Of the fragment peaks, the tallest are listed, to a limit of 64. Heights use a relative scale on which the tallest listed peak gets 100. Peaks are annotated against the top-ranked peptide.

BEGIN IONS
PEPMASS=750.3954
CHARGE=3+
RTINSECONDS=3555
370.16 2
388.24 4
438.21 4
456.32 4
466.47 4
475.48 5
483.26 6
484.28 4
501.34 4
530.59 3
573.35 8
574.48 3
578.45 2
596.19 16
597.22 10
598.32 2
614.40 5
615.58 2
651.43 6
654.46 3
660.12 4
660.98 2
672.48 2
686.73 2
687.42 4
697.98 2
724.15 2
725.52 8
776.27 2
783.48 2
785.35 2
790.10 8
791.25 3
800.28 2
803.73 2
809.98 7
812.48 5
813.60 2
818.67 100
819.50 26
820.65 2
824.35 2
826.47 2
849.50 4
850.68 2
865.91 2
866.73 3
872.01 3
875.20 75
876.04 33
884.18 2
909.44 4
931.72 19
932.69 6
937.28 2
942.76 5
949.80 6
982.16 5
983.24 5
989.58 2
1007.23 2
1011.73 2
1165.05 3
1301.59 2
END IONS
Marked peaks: 812.48 is y8, 949.80 is y9 +H, 596.19 is y11++ +IQ, 660.12 is y12++ +Q, 725.52 is y13++ +M, 790.10 is y14++ +E, 875.20 is y16++ +LG, 982.16 is y18++ +TL, 388.24 is b4, 501.34 is b5 +L, 483.26 is b5-H2O, 783.48 is b8-NH3, 818.67 is y15++ or b15++, 931.72 is y17++ or y9-H2O, 813.60 is y8 isotope
Leading candidate: DGNTLLGEMQIQHPTAALIAR
How sure: 99%
Modifications: none; Elemental formula: C96H161N29O31S; Precursor error: +0.4 ppm; Share of listed intensity explained: 56%; Source protein: Chaperonin alpha subunit (TCDM_04101, V5B209); Protein positions: 36-56; Species: Trypanosoma cruzi; Precursor neutral mass: 2248.164 Da

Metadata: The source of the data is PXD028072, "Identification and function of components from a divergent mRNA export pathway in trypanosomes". Sample species: Trypanosoma cruzi Dm28c. The digesting enzyme was trypsin. The data come from LTQ Orbitrap XL ETD. The fragment scans are low resolution (about ±0.5 m/z).